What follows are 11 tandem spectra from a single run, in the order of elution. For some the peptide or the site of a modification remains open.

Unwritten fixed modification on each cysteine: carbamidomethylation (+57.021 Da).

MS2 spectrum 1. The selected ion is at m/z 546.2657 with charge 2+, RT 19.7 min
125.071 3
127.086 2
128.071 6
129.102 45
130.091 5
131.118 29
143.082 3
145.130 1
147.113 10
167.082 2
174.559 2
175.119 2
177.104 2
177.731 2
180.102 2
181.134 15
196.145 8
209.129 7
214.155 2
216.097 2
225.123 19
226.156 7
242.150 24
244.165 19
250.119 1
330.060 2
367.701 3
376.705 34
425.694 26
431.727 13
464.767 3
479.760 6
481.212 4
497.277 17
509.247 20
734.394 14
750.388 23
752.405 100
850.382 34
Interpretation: LQPERGS[Phospho]PK (confidence 0.70)
Annotated peaks:
  752.41 y7-H3PO4
  129.10 y1-H2O
  850.38 y7
  376.71 y7-H3PO4(2+)
  425.69 y7(2+)
  242.15 b2
  750.39 b7-H3PO4
  225.12 b2-NH3
  244.17 y2
  497.28 precursor-H3PO4(2+)
  147.11 y1
  226.16 y2-H2O
  481.21 y8-NH3(2+)
  214.16 a2

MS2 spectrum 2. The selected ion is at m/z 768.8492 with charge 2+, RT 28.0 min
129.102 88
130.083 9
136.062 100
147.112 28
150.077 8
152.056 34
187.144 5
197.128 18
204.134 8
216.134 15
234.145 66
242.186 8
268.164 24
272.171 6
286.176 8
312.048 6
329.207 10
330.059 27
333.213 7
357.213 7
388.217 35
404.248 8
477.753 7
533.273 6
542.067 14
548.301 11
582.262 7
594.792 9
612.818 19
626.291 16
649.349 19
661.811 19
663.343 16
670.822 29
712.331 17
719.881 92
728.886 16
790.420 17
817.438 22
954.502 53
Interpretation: none found

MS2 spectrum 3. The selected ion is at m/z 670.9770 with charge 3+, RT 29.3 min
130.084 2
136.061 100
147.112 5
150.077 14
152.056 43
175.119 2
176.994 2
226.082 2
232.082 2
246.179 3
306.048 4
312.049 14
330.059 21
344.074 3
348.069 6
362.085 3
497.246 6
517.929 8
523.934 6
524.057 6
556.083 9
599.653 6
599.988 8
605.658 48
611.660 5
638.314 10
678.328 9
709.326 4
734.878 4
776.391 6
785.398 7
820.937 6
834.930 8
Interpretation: not identified

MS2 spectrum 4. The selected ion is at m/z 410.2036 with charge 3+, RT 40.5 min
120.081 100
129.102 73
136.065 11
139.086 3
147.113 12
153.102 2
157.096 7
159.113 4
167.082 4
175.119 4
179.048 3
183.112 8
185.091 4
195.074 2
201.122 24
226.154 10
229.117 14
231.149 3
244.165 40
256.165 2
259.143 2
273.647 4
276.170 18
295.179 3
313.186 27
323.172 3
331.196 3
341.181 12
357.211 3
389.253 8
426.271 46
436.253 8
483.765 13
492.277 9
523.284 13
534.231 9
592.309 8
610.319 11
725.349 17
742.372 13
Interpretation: unknown

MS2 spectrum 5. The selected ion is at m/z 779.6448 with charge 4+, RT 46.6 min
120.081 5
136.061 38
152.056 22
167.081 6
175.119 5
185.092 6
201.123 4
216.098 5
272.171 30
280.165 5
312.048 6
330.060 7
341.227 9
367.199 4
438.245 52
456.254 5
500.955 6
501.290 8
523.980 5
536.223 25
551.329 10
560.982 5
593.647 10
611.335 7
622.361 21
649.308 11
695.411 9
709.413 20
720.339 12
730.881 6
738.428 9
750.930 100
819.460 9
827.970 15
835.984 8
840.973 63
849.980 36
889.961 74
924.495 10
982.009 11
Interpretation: ALRPPHGPPRPGALT[Phospho]PTPSLSSQALPS[Phospho]PR (confidence 0.80) or ALRPPHGPPRPGALTPT[Phospho]PSLSSQALPS[Phospho]PR (confidence 0.05)
Too few site-determining ions to place the modification firmly.
Annotated peaks (best match):
  750.93 b15-H3PO4(2+)
  889.96 b17-H2O(2+)
  438.25 y4-H3PO4
  849.98 b17-H3PO4(2+)
  272.17 y2
  536.22 y4
  622.36 y6-H3PO4
  709.41 b14(2+)
  720.34 y6
  982.01 b19-H2O(2+)
  649.31 y5
  924.50 y9-H3PO4
  551.33 y5-H3PO4
  341.23 b3
  611.34 y12-H3PO4(2+)
  167.08 internal-PS-H2O
  185.09 internal-PS
  216.10 internal-SQ
  175.12 y1
  201.12 internal-SL

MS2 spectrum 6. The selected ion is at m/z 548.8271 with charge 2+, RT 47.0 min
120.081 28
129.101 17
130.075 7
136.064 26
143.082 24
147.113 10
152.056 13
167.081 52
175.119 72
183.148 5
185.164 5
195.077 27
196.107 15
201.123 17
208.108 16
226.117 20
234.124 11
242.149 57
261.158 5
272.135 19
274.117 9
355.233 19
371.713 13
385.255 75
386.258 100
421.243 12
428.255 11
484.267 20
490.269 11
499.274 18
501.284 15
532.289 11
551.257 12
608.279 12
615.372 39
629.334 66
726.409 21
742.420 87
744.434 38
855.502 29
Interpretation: unknown

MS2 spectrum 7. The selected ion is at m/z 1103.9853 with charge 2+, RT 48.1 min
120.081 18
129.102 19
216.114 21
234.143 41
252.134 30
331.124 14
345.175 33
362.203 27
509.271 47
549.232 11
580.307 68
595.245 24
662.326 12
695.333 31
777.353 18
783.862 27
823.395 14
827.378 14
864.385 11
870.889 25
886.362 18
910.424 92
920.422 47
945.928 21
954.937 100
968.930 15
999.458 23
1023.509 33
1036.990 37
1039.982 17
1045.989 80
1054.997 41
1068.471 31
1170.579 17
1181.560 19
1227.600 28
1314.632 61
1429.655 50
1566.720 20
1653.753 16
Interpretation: LSS[Phospho]VSSHDSGFISQDAFQSK (confidence 0.95)
Chemical formula: C91H140N25O37P
Monoisotopic mass: 2205.9580 Da
Order taken from the database: L1-S3, S19-K20
Annotated peaks:
  954.94 y18-H3PO4(2+)
  910.42 y8
  580.31 y5
  1314.63 y12
  1429.66 y13
  509.27 y4
  920.42 y17(2+)
  1055.00 precursor-H3PO4(2+)
  234.14 y2
  345.18 y3-NH3
  1023.51 y9
  695.33 y6
  1227.60 y11
  362.20 y3
  783.86 y14(2+)
  870.89 y16(2+)
  1566.72 y14
  129.10 y1-H2O
  120.08 immonium F
  1170.58 y10
  1653.75 y15
  827.38 y15(2+)
  823.40 y7
  331.12 internal-SQD

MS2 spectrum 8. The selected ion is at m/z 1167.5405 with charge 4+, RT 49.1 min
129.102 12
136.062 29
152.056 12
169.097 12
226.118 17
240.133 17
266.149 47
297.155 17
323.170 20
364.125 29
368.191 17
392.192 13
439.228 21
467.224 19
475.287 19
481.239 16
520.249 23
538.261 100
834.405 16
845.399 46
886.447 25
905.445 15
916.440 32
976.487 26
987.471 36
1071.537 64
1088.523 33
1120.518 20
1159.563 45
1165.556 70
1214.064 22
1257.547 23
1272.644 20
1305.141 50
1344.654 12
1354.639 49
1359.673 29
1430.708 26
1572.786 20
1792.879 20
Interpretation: not identified

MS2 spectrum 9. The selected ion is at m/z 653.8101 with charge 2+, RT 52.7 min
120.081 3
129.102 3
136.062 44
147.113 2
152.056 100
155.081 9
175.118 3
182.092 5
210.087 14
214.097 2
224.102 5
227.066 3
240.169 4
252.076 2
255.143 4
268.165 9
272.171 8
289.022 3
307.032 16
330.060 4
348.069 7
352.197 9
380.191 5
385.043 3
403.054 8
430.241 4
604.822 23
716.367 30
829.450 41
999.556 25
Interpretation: unknown

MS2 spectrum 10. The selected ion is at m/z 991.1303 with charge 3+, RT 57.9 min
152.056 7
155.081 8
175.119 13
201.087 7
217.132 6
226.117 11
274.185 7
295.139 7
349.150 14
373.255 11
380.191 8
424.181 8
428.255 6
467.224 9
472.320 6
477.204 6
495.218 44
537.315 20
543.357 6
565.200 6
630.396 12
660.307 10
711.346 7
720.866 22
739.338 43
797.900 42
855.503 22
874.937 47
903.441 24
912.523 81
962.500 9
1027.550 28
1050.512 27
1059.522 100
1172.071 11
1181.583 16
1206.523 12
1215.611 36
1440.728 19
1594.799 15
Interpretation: unassigned

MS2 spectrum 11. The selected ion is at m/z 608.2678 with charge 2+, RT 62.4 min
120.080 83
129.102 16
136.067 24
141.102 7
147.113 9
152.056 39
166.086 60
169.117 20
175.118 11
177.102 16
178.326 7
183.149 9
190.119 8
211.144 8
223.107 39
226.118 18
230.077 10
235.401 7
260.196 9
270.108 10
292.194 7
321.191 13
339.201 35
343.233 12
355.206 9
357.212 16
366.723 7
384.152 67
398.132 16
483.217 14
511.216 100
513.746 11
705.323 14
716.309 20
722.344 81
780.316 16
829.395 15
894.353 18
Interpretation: unidentified

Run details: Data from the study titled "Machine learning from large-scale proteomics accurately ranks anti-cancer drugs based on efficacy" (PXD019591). Sample: Homo sapiens. Sample details: material: cancer cell line. The sample was digested using trypsin. Instrument used: Q Exactive Plus.